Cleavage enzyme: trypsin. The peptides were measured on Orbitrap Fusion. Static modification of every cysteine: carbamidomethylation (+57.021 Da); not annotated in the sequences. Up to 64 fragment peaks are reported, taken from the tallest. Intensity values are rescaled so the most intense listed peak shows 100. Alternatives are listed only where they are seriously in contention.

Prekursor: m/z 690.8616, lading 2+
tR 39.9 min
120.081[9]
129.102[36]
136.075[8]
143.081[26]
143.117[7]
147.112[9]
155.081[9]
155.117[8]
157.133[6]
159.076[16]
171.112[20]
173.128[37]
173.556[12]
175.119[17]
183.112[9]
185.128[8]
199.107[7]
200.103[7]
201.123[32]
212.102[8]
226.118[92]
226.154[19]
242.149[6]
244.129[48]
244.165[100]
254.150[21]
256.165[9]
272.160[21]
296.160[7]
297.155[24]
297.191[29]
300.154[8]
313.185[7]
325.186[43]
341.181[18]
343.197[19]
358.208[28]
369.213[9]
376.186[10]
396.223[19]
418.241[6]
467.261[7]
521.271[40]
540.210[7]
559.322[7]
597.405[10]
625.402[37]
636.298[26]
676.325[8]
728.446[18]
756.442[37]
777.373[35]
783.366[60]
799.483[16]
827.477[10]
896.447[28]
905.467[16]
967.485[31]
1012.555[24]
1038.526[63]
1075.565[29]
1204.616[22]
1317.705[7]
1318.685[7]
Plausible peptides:
- AATVAALFDYNPK: 99%
Mods: none; Molecular formula: C64H97N15O19; Mass error: +0.1 ppm; Cleavages seen: 11 of 12; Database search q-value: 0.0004; Observed mass: 1379.709 Da
Fragment matches:
Imm-F: 120.081
y1-H2O: 129.102
Imm-Y: 136.075
b2: 143.081
int(VA-CO): 143.117
y1: 147.112
int(AL-CO): 157.133
int(VA): 171.112
int(TV-CO): 173.128
int(TV-H2O): 183.112
int(AL): 185.128
int(TV): 201.123
int(NP): 212.102
b3-H2O: 226.118
y2-H2O: 226.154
int(VAA): 242.149
b3: 244.129
y2: 244.165
int(ATV-H2O): 254.150
int(AAL): 256.165
int(ATV): 272.160
b4-H2O: 325.186
y3-NH3: 341.181
b4: 343.197
y3: 358.208
int(LFD): 376.186
b5-H2O: 396.223
b6-H2O: 467.261
y4: 521.271
int(FDYN): 540.210
y5: 636.298
y6: 783.366
y7: 896.447
y8: 967.485
y9: 1038.526